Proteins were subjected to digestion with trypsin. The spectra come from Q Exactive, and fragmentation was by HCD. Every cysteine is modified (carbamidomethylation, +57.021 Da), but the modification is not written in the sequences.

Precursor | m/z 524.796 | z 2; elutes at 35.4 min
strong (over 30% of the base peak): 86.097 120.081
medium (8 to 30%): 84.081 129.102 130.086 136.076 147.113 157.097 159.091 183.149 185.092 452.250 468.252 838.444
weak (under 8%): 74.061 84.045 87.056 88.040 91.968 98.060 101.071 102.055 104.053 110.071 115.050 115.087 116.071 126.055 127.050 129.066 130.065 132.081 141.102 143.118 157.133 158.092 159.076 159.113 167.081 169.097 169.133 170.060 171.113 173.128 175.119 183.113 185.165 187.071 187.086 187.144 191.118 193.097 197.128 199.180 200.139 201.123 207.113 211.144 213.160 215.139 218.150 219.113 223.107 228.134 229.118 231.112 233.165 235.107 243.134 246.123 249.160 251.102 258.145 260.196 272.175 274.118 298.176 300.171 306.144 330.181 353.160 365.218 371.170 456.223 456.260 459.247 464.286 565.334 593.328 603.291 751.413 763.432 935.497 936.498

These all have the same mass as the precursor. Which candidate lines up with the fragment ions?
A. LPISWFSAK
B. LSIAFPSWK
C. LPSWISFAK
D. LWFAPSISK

C, namely LPSWISFAK. Matched b and y ion counts: 7 for A, 4 for B, 11 for C and 4 for D.

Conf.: 99%
Peak labels: 84.081: Imm-K-NH3, 86.097: Imm-L/I, 120.081: Imm-F, 129.102: y1-H2O, 130.086: y1-NH3, 147.113: y1, 157.097: internal-PS-CO, 159.091: Imm-W, 167.081: internal-PS-H2O, 183.149: a2, 185.092: internal-PS, 191.118: internal-FA-CO, 200.139: y2-H2O, 201.123: y2-NH3, 207.113: internal-SF-CO, 211.144: b2, 218.150: y2, 219.113: internal-FA, 235.107: internal-SF, 246.123: internal-SW-CO, 272.175: internal-WI-CO, 274.118: internal-SW, 298.176: b3, 300.171: internal-WI, 306.144: internal-SFA, 353.160: internal-PSW-H2O, 365.218: y3, 371.170: internal-PSW, 452.250: y4, 459.247: y8-H2O^2, 468.252: y8^2, 565.334: y5, 751.413: y6, 838.444: y7, 935.497: y8, 936.498: y8 13C